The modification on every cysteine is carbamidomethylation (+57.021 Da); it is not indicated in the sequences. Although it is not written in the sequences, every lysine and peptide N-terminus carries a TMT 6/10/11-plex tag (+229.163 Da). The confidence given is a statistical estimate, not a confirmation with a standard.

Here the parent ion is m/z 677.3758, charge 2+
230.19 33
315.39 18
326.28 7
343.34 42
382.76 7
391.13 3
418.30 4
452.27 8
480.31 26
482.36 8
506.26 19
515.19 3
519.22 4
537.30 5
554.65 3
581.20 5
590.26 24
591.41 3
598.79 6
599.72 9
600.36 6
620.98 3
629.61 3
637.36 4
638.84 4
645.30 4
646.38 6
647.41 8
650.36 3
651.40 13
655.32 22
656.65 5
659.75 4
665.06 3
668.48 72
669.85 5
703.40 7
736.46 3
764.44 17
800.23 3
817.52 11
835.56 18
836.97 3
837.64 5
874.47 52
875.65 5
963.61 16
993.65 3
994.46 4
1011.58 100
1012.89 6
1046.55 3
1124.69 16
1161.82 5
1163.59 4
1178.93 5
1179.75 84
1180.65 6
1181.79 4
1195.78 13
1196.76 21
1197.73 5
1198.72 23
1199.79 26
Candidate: LHGNLAQTDR
Probability correct: 99%
Mods: only the fixed ones
Formula: C54[13C]4H97N18[15N]O18
Precursor mass error: +0.5 ppm
Organism: Paratrimastix pyriformis
Neutral mass: 1352.737 Da
Residues the ladder does not order: T8-D9
Peak identities:
230.19 33 ?
315.39 18 a1
326.28 7 ?
343.34 42 b1
382.76 7 ?
391.13 3 y3
418.30 4 ?
452.27 8 a2
480.31 26 b2
482.36 8 b7++
506.26 19 y9++
515.19 3 ?
519.22 4 y4
537.30 5 b3
554.65 3 ?
581.20 5 ?
590.26 24 y5
591.41 3 y5 iso1
598.79 6 ?
599.72 9 ?
600.36 6 ?
620.98 3 ?
629.61 3 ?
637.36 4 ?
638.84 4 ?
645.30 4 ?
646.38 6 ?
647.41 8 ?
650.36 3 ?
651.40 13 b4
655.32 22 ?
656.65 5 ?
659.75 4 ?
665.06 3 ?
668.48 72 p-H2O++
669.85 5 ?
703.40 7 y6
736.46 3 ?
764.44 17 b5
800.23 3 ?
817.52 11 y7 or b6-H2O
835.56 18 b6
836.97 3 ?
837.64 5 ?
874.47 52 y8
875.65 5 y8 iso1
963.61 16 b7
993.65 3 ?
994.46 4 y9-NH3
1011.58 100 y9
1012.89 6 ?
1046.55 3 b8-H2O
1124.69 16 ?
1161.82 5 ?
1163.59 4 ?
1178.93 5 ?
1179.75 84 b9
1180.65 6 b9 iso1
1181.79 4 ?
1195.78 13 ?
1196.76 21 ?
1197.73 5 ?
1198.72 23 ?
1199.79 26 ?

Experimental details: The analysed material came from Paratrimastix pyriformis. The sample: material: cells; tmt channels: differential centrifugation subcellular fractions (LOPIT). Protein cleavage by trypsin. The instrument in this experiment was Orbitrap Fusion; ions were fragmented by CID. Fragment tolerance: 0.5 m/z.